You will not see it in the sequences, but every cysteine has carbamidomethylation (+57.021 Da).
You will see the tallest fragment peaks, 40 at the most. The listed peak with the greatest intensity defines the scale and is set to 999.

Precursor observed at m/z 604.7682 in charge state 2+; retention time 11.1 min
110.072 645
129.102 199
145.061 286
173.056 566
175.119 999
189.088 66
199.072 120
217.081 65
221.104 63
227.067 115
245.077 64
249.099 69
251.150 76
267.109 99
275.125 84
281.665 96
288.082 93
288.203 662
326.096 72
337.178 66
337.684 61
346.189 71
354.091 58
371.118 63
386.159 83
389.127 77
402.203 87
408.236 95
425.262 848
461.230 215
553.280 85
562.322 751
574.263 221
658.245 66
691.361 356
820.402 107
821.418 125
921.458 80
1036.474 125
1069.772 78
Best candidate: [Carbamyl]-EDTEEHHLR (confidence 90%)
Modified residues: carbamylation on the N-terminus
Chemical formula: C48H73N17O20
Calculated mass: 1207.5218 Da
Mass error: +0.1 ppm
Share of listed intensity explained: 83%
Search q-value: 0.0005
Residues whose order the peaks leave open: none
Fragment assignments:
110.072 645 Imm-H
129.102 199 ?
145.061 286 a1+
173.056 566 b1+
175.119 999 y1+
189.088 66 internal DT-CO
199.072 120 internal DT-H2O
217.081 65 internal DT
221.104 63 ?
227.067 115 ?
245.077 64 ?
249.099 69 internal EH-H2O
251.150 76 internal HL
267.109 99 internal EH
275.125 84 internal HH
281.665 96 y4++
288.082 93 b2+
288.203 662 y2+
326.096 72 ?
337.178 66 y5-H2O++
337.684 61 ?
346.189 71 y5++
354.091 58 ?
371.118 63 b3-H2O+
386.159 83 ?
389.127 77 b3+
402.203 87 ?
408.236 95 y3-NH3+
425.262 848 y3+
461.230 215 y7++
553.280 85 ?
562.322 751 y4+
574.263 221 ?
658.245 66 ?
691.361 356 y5+
820.402 107 y6+
821.418 125 ?
921.458 80 y7+
1036.474 125 y8+
1069.772 78 ?

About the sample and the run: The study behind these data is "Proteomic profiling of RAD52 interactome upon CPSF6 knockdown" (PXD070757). Organism: Homo sapiens. Recorded for this sample: strain: HEK293T; material: cells; genotype: control shRNA; treatment: RAD52-FLAG bait; extract: anti-FLAG immunoprecipitation. The proteins underwent trypsin digestion. Instrument: Q Exactive; fragmentation: HCD.